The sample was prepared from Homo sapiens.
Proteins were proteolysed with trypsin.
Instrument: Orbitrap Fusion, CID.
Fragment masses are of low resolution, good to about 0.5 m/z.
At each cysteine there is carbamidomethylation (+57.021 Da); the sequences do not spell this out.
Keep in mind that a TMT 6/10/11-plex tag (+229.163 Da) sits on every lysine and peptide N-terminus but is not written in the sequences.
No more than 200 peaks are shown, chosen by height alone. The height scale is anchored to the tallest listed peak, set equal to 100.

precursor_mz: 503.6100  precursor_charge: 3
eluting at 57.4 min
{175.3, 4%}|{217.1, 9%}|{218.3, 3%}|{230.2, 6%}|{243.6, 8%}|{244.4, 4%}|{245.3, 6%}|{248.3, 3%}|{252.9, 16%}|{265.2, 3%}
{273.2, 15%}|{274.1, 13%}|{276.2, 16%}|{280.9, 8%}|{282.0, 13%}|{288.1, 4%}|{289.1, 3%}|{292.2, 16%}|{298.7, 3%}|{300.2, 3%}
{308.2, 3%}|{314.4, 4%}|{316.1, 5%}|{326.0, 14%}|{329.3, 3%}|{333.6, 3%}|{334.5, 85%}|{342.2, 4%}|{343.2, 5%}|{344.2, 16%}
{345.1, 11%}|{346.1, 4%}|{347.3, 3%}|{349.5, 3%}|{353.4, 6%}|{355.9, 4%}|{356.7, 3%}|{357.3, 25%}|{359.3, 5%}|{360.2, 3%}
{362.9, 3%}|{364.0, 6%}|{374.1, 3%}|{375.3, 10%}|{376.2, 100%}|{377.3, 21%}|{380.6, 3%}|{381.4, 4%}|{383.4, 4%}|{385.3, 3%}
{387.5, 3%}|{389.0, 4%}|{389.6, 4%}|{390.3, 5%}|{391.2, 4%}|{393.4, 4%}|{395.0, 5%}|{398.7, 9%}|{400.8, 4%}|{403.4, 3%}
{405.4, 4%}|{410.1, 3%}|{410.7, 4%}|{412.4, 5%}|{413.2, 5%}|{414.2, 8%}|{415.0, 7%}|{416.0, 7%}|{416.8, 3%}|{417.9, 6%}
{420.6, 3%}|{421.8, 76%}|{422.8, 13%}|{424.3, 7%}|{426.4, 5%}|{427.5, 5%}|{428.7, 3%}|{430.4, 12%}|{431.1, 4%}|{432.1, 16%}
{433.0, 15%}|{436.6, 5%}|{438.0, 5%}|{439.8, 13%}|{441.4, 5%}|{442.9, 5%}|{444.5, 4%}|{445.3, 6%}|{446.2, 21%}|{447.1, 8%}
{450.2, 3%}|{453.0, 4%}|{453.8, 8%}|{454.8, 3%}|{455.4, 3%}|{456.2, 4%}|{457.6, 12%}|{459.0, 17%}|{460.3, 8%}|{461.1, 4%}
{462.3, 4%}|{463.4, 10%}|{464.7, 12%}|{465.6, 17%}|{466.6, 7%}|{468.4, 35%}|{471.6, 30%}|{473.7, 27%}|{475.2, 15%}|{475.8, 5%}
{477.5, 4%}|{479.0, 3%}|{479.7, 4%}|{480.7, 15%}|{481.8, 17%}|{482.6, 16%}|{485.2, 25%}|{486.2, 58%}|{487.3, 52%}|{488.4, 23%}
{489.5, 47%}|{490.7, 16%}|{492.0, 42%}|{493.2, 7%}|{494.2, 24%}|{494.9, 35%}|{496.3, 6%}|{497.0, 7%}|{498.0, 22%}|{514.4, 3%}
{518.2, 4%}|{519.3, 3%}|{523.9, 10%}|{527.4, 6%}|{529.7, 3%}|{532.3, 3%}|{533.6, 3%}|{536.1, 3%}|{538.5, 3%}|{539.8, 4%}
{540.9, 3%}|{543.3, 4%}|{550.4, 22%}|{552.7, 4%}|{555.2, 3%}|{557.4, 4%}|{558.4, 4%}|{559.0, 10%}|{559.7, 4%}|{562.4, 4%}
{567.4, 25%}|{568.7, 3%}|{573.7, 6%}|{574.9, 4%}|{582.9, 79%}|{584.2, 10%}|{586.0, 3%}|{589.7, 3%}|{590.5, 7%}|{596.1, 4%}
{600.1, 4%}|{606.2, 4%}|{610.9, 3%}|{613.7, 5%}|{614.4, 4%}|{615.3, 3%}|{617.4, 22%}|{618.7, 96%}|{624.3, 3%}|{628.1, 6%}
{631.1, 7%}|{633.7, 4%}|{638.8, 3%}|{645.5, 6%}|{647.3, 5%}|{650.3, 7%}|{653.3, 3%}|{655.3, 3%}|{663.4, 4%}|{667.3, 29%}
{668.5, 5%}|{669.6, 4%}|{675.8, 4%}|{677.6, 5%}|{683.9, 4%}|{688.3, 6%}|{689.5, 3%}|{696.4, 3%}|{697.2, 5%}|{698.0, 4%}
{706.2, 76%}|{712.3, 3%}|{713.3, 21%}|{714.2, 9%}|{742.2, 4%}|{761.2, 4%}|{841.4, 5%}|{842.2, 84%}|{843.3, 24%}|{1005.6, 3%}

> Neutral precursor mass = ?
It comes to 1507.808 Da, via (m/z − 1.00728) × 3.

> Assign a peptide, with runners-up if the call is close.
1. EAPWEYQK	99%

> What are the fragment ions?
* 376.2 = y1
* 667.3 = y3
* 334.5 = y3 2+
* 398.7 = y4 2+
* 492.0 = y5 2+
* 430.4 = b2
* 713.3 = b4
* 357.3 = b4 2+
* 842.2 = b5
* 421.8 = b5 2+
* 486.2 = y2-H2O
* 377.3 = y1 iso1
* 714.2 = b4 iso1
* 843.3 = b5 iso1

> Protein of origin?
ATP-binding cassette sub-family C member 4 (ABCC4, O15439), residues 1022 to 1029.